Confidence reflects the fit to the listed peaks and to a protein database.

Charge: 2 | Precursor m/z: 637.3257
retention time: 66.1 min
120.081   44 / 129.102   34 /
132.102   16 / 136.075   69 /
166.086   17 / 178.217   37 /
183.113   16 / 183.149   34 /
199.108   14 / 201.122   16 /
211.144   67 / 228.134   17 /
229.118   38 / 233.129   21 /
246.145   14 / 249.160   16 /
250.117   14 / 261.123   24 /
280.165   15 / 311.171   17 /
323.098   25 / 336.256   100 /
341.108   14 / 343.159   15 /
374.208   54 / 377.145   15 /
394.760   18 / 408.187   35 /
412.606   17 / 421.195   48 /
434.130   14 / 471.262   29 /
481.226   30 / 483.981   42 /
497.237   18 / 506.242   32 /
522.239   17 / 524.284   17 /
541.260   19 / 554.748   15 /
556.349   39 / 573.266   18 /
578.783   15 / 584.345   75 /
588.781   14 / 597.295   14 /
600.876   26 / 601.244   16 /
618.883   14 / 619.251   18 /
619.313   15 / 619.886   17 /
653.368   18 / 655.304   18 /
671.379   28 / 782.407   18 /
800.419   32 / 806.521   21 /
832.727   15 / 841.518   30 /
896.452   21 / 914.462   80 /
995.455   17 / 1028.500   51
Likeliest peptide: IPYPLSENNQV
Confidence in the match: 0.80
Not ruled out: PIYPLSENNQV, 0.20
These differ by one swap of neighbours.
Neutral mass: 1272.637 Da
Peak labels for the leading candidate:
- 246.145: y2 +QV
- 211.144: b2 +IP
- 374.208: b3 +Y
- 471.262: b4 +P
- 584.345: b5 +L
- 671.379: b6 +S
- 800.419: b7 +E
- 914.462: b8 +N
- 1028.500: b9 +N
- 228.134: y2-18
- 229.118: y2-17
- 343.159: y3-17
- 653.368: b6-18
- 782.407: b7-18
- 896.452: b8-18
- 183.149: a2
- 556.349: a5
- 541.260: PLSEN internal
- 655.304: PLSENN internal
- 136.075: Imm-Y

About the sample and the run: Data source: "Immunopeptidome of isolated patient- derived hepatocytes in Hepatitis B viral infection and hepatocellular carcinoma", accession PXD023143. Species of origin: Homo sapiens. Conditions of this sample: extract: HLA-I bound peptides (immunoprecipitation). Enzyme field: none; sample not digested. Fragmentation was carried out by HCD, with Orbitrap Fusion Lumos as the instrument.